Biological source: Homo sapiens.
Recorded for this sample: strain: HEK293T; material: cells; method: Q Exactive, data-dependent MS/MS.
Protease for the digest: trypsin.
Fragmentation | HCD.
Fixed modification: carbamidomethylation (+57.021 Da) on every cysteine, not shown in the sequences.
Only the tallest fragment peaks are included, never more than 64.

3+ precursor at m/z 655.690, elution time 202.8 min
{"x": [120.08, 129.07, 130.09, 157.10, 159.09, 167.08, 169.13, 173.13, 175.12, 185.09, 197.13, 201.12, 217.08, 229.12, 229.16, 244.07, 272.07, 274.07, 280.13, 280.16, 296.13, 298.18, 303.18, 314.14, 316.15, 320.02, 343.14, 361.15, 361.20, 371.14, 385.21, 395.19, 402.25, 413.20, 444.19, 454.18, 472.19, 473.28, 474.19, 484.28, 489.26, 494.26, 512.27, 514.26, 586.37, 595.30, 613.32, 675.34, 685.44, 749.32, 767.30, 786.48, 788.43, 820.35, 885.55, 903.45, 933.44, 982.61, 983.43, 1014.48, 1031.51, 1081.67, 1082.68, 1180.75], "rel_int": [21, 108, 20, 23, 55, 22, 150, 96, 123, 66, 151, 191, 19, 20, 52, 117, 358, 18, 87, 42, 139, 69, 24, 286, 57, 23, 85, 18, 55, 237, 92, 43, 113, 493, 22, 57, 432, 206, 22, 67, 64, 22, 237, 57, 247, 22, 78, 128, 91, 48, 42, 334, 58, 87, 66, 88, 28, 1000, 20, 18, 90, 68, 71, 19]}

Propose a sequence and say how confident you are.
(-17.03)-QCVTPSEVVPVTVLAVQR - 99%

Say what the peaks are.
int(PS-CO) 157.10, int(PS-H2O) 167.08, int(VP-CO) 169.13, int(VT-CO) 173.13, y1 175.12, int(PS) 185.09, int(VP) 197.13, int(VT) 201.12, int(SE) 217.08, int(EV) 229.12, a2 244.07, b2 272.07, int(VTP-H2O) 280.16, int(PSE-H2O) 296.13, int(VTP) 298.18, y2 303.18, int(PSE) 314.14, int(SEV) 316.15, a3 343.14, int(CVT) 361.15, b3 371.14, int(VTPS) 385.21, y3 402.25, int(PSEV) 413.20, a4 444.19, b4-H2O 454.18, b4 472.19, y4 473.28, int(PSEVV) 512.27, y5 586.37, y6 685.44, b7-H2O 767.30, y7 786.48, y8 885.55, y9 982.61, y10 1081.67, y10 iso1 1082.68, y11 1180.75